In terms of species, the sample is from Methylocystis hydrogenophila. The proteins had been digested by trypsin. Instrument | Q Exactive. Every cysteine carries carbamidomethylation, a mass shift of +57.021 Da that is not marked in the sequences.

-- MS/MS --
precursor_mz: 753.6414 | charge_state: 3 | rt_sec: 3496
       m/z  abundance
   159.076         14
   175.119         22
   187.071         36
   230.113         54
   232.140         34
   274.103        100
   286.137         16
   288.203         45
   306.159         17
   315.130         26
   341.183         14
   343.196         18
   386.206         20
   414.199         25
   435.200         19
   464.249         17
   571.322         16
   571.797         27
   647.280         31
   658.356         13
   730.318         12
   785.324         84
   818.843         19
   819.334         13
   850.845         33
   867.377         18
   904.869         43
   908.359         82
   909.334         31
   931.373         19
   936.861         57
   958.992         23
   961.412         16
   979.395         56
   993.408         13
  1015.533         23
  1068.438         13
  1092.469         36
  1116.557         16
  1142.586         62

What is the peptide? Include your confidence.
SGELGDMPAMMAHHM[Oxidation]PDEMR
Confidence in the match: 98%
Could also be: -

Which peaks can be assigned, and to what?
175.12 (y1) | 274.10 (b3) | 286.14 (LGD internal) | 306.16 (y2) | 435.20 (y3) | 647.28 (y5) | 730.32 (y6-CH4SO) | 785.32 (y13²⁺) | 818.84 (y14-CH4SO²⁺) | 850.85 (y14²⁺) | 867.38 (y7-CH4SO) | 904.87 (y16-CH4SO²⁺) | 908.36 (y15²⁺) | 931.37 (y7) | 936.86 (y16²⁺) | 961.41 (y17-CH4SO²⁺) | 993.41 (y17²⁺) | 1068.44 (y8)

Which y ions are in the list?
y1, y2, y3, y5, y7, y8, y13, y14, y15, y16 and y17.

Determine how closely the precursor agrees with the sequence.
By calculation the m/z is 753.6422, which means an error of -1.0 ppm.

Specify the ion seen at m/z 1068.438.
mz=1068.438; ion=y8; description=the last 8 residues (HHMPDEMR), charge 1+

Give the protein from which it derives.
Cytochrome c (F7D13_09785, A0ABX6EK95, Methylocystis rosea), residues 113 to 132; number of other genes with the same peptide: 1.